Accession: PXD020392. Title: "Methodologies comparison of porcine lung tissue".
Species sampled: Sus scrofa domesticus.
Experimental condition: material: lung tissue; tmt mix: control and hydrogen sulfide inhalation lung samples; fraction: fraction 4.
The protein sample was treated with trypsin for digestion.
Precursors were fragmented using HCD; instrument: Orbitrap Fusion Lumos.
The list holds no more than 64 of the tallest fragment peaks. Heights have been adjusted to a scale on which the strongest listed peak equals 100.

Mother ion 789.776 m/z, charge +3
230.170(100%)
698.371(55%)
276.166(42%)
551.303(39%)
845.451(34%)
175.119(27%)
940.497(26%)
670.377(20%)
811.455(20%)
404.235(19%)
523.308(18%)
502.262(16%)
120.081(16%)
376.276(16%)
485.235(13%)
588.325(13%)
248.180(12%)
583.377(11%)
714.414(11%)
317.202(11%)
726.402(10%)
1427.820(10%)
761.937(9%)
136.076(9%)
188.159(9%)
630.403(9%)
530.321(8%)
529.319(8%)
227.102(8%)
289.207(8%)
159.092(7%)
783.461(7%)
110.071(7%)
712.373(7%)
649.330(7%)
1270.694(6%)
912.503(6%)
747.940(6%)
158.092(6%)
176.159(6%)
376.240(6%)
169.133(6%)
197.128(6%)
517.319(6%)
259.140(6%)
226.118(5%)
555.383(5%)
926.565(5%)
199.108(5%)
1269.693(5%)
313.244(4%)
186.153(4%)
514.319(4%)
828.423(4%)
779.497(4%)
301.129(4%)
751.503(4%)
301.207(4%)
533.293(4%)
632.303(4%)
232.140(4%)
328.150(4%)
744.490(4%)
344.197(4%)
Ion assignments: y1 +R (175.119); y2 +T (276.166); y4 +PE (502.262); y5 +F (649.330); y7 +PV (845.451); y10 +PQK[TMT6plex] (1427.820); y10++ (714.414); b1 +[TMT6plex]-S (317.202); b2 +S (404.235); b3 +F (551.303); b4 +F (698.371); b5 +I (811.455); b6 +E (940.497); b9++ +PQK[TMT6plex] (761.937); y1-NH3 (158.092); y2-NH3 (259.140); y4-NH3 (485.235); y5-NH3 (632.303); y7-NH3 (828.423); b3-H2O (533.293); a1 (289.207); a2 (376.240); a3 (523.308); a4 (670.377); a5 (783.461); a6 (912.503); PV-CO internal (169.133); PV internal (197.128); EP-CO internal (199.108); PQ internal (226.118); EP internal (227.102); PET internal (328.150); PVF internal (344.197); PQK[TMT6plex] internal (583.377); PQK[TMT6plex]PV internal (779.497); PQK[TMT6plex]PVF internal (926.565); F immonium (120.081); intact tag (230.170)
Candidate peptides:
- [TMT6plex]-SSFFIEPQK[TMT6plex]PVFPETR [99%]
PTMs: a TMT 6/10/11-plex tag on the N-terminus and a TMT 6/10/11-plex tag on K9
Monoisotopic mass: 2366.3040 Da
Matched intensity: 77%
Cleavages seen: 11 of 15
Neutral mass: 2366.306 Da